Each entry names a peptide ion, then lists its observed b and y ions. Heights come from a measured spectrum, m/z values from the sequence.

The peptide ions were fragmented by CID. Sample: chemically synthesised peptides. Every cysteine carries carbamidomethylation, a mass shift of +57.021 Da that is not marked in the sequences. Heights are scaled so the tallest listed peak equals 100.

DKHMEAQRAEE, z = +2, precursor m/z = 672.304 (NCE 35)
244.129 1 b2
316.654 1 y5++
482.214 1 y8++
498.738 1 b8++
504.241 3 y4
512.229 10 b4
534.256 12 b9++
550.743 100 y9++
598.777 40 b10++
614.791 21 y10++
632.300 4 y5
641.271 14 b5
703.337 16 y6
832.380 24 y7
840.367 2 b7
963.420 27 y8
996.468 2 b8
1100.479 16 y9

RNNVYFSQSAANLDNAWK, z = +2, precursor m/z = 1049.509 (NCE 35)
333.192 17 y2
385.194 3 b3
404.229 13 y3
484.263 21 b4
518.272 70 y4
584.281 1 b10++
609.299 1 y11++
619.799 13 b11++
633.299 19 y5
647.326 29 b5
652.815 1 y12++
676.821 2 b12++
733.363 10 b13++
746.383 21 y6
790.876 4 b14++
794.394 49 b6
847.898 7 b15++
857.415 4 y15++
860.426 32 y7
881.426 20 b7
883.416 51 b16++
914.437 6 y16++
931.463 23 y8
976.456 37 b17++
1002.500 16 y9
1009.485 61 b8
1089.532 19 y10
1096.517 24 b9
1167.554 44 b10
1217.591 6 y11
1238.591 63 b11
1304.623 22 y12
1352.634 40 b12
1451.691 16 y13
1465.718 30 b13
1580.745 100 b14
1614.755 8 y14
1694.788 14 b15
1713.823 3 y15
1765.825 36 b16
1941.909 3 y17
1951.905 3 b17

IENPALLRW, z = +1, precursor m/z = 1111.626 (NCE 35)
361.198 1 y2
474.282 1 y3
525.267 4 b5
587.366 2 y4
638.351 8 b6
658.404 2 y5
751.435 5 b7
755.456 16 y6
869.499 100 y7
907.536 24 b8

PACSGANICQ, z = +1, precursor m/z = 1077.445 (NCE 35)
307.107 2 y2
329.128 4 b3
416.160 2 b4
420.191 2 y3
473.181 2 b5
534.234 2 y4
544.218 18 b6
605.271 2 y5
658.261 26 b7
662.293 12 y6
749.325 10 y7
771.345 100 b8
909.355 19 y8
931.376 45 b9
980.392 4 y9

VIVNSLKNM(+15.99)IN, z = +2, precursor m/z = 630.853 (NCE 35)
213.160 16 b2
246.145 6 y2
312.228 10 b3
393.180 3 y3
426.271 10 b4
475.242 3 y8++
507.223 16 y4
508.284 100 b9++
513.303 10 b5
524.776 35 y9++
564.826 77 b10++
581.318 6 y10++
748.402 19 y6
754.482 6 b7
835.434 19 y7
868.525 3 b8
949.477 26 y8
1015.560 32 b9
1048.546 19 y9
1128.645 19 b10

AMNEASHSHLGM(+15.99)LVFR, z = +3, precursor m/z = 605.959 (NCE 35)
175.119 2 y1
203.085 3 b2
317.128 2 b3
322.187 3 y2
421.256 4 y3
426.244 8 y7++
446.170 3 b4
483.198 15 b9++
494.773 5 y8++
517.208 7 b5
534.340 7 y4
539.740 14 b10++
568.251 6 b11++
641.769 5 b12++
650.335 22 y11++
681.375 4 y5
685.854 37 y12++
698.311 3 b13++
738.397 18 y6
741.298 9 b7
747.845 3 b14++
750.375 22 y13++
807.396 100 y14++
821.379 2 b15++
828.331 2 b8
851.481 8 y7
872.917 1 y15++
965.389 5 b9
988.540 1 y8
1075.572 1 y9

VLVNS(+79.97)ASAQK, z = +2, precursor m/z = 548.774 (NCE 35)
213.160 10 b2
312.228 4 b3
346.208 1 y3
393.163 1 y7++
426.271 3 b4
433.241 4 y4
442.697 7 y8++
499.239 100 y9++
504.278 2 y5
671.276 4 y6
785.319 12 y7
884.387 17 y8
950.434 2 b9